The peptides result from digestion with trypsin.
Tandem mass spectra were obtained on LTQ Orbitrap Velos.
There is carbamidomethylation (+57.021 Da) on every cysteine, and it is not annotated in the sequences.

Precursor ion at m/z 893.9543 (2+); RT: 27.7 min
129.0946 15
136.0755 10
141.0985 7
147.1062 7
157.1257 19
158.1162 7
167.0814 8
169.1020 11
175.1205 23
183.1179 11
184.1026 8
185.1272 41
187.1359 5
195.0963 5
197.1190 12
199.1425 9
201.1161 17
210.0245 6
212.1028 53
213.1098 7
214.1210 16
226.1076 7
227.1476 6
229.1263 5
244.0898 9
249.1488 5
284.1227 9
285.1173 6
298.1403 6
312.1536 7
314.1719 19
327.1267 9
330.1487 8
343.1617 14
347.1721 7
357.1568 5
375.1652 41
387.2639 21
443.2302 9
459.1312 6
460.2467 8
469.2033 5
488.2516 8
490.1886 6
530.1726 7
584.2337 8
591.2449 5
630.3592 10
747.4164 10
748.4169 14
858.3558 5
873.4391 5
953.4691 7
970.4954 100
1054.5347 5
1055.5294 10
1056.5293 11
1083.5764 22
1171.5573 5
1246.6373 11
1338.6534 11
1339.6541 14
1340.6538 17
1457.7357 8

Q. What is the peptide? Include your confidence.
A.
1. ITDPNYLPNEQDVLR [almost certain, 99%]

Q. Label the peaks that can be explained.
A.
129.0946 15 ?
136.0755 10 immonium Y
141.0985 7 ?
147.1062 7 ?
157.1257 19 ?
158.1162 7 ?
167.0814 8 ?
169.1020 11 ?
175.1205 23 y1
183.1179 11 ?
184.1026 8 ?
185.1272 41 ?
187.1359 5 ?
195.0963 5 ?
197.1190 12 ?
199.1425 9 ?
201.1161 17 ?
210.0245 6 ?
212.1028 53 ?
213.1098 7 ?
214.1210 16 ?
226.1076 7 ?
227.1476 6 ?
229.1263 5 ?
244.0898 9 ?
249.1488 5 ?
284.1227 9 ?
285.1173 6 ?
298.1403 6 ?
312.1536 7 b3-H2O
314.1719 19 ?
327.1267 9 internal DPN
330.1487 8 ?
343.1617 14 internal QDV
347.1721 7 ?
357.1568 5 ?
375.1652 41 internal PNY
387.2639 21 ?
443.2302 9 ?
459.1312 6 ?
460.2467 8 ?
469.2033 5 internal PNEQ
488.2516 8 internal PNYL
490.1886 6 internal DPNY
530.1726 7 ?
584.2337 8 internal PNEQD
591.2449 5 ?
630.3592 10 y5
747.4164 10 ?
748.4169 14 ?
858.3558 5 ?
873.4391 5 y7
953.4691 7 y8-NH3
970.4954 100 y8
1054.5347 5 ?
1055.5294 10 ?
1056.5293 11 ?
1083.5764 22 y9
1171.5573 5 ?
1246.6373 11 y10
1338.6534 11 ?
1339.6541 14 ?
1340.6538 17 ?
1457.7357 8 y12

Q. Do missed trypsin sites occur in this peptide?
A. There are none.